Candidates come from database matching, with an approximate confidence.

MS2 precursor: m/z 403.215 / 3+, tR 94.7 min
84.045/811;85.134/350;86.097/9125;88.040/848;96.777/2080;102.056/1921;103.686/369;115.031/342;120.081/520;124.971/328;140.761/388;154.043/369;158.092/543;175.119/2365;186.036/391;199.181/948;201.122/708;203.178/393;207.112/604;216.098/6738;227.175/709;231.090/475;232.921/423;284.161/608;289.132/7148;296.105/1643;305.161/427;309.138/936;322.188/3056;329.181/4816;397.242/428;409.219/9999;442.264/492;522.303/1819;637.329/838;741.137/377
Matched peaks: {"immonium E-H2O": 84.045, "immonium L/I": 86.097, "immonium D": 88.040, "immonium E": 102.056, "immonium F": 120.081, "y_1-NH3+": 158.092, "y_1+": 175.119, "internal LL-CO": 199.181, "internal LS": 201.122, "b_2+": 216.098, "internal LL": 227.175, "y_2-NH3+": 305.161, "y_2+": 322.188, "b_3+": 329.181, "y_3+": 409.219, "b_4+": 442.264, "y_4+": 522.303, "y_5+": 637.329}
Likeliest peptide: TNLLEDLSFR
Estimated probability: 99%
Mods: none | Explained intensity: 73% | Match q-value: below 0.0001

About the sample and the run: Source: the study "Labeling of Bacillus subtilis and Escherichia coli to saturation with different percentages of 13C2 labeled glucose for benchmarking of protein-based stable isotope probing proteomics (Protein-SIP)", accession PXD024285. Species in the dataset: Escherichia coli and Bacillus subtilis subsp. subtilis 6051-HGW. Sample details: strain: ATCC 6051; material: cells; medium: Bacillus minimal medium with glucose; treatment: glucose-2-13C labeling; dose: 0% 13C2 glucose (natural abundance). Proteins were proteolysed with trypsin. The peptide ions were fragmented by HCD; the mass spectrometer was Q Exactive Plus.